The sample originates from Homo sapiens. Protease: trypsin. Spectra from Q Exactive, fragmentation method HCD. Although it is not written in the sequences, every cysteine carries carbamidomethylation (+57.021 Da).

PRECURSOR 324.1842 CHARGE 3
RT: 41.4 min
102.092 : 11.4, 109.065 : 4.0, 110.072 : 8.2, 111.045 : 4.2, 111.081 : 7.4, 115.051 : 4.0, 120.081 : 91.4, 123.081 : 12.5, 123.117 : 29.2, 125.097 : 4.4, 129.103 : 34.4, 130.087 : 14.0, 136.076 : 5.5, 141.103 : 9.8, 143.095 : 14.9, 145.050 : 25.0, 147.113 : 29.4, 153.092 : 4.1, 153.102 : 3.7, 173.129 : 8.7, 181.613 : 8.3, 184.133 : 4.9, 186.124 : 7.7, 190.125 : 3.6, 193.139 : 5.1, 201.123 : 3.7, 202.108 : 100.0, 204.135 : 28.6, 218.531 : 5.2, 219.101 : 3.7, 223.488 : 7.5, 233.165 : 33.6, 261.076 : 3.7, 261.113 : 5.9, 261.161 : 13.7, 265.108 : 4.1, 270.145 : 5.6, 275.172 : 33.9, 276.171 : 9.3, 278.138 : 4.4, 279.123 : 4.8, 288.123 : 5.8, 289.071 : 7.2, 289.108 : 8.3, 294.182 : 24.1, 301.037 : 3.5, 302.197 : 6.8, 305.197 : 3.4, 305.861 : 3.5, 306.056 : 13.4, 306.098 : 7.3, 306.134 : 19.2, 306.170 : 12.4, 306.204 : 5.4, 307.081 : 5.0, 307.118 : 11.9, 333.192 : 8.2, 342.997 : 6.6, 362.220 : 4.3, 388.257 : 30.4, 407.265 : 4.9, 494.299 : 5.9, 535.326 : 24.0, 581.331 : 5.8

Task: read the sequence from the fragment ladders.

Precursor m/z 324.1842 at 3+ works out to 969.531 Da neutral mass.

y series, read from the C-terminus, beginning at water plus a proton (19.018):
y1 147.113: +128.095 = K
y2 294.182: +147.069 = F
y3 407.265: +113.083 = L/I
y4 494.299: +87.034 = S
y5 581.331: +87.032 = S
MH+ minus the last y ion: 389.21 = a gap, not read here

That gives {389.21}SSLFK; these steps do not settle the rest. Read L as L or I.

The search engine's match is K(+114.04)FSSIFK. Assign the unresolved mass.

K(+114.04)F weighs 389.206, for the gap of 389.21.
Peptide mass: 969.528 Da (calculated).

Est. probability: 99%
What each peak is: 120.081 imm F | 129.103 y1-18 | 130.087 y1-17 | 147.113 y1 | 204.135 y3^2 | 276.171 y2-18 | 294.182 y2 | 362.220 a2 | 407.265 y3 | 494.299 y4 | 581.331 y5